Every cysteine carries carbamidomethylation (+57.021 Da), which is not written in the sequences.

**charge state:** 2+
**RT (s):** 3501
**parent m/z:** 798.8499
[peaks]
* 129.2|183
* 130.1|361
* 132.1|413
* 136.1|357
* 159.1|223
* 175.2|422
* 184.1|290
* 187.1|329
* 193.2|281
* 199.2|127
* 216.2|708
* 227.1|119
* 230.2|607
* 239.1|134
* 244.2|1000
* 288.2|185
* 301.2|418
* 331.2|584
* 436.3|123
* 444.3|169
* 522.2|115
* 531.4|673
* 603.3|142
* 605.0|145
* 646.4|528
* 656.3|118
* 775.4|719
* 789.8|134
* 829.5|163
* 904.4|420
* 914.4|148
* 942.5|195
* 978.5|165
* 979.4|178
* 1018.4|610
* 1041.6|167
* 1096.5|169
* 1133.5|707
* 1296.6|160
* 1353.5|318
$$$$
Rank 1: GWGYDNEEDSLGVR (very strong)
Precursor error: +0.0 ppm; Share of listed intensity explained: 65%; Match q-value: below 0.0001
Identified fragments: 175.2 y1 | 331.2 y3 | 444.3 y4 | 531.4 y5 | 646.4 y6 | 775.4 y7 | 904.4 y8 | 1018.4 y9 | 1133.5 y10 | 1296.6 y11 | 1353.5 y12 | 244.2 b2 | 301.2 b3 | 227.1 b2-NH3 | 216.2 a2 | 436.3 a4 | 789.8 precursor-H2O 2+ | 136.1 immonium Y | 159.1 immonium W

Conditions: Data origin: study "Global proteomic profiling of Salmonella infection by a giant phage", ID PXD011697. Sample source (organism): Salmonella phage SPN3US. Experimental condition: material: cells; medium: M9CA medium with glucose. The proteins had been digested by trypsin. Recorded on Orbitrap Fusion Lumos. Fragment tolerance: 0.5 m/z.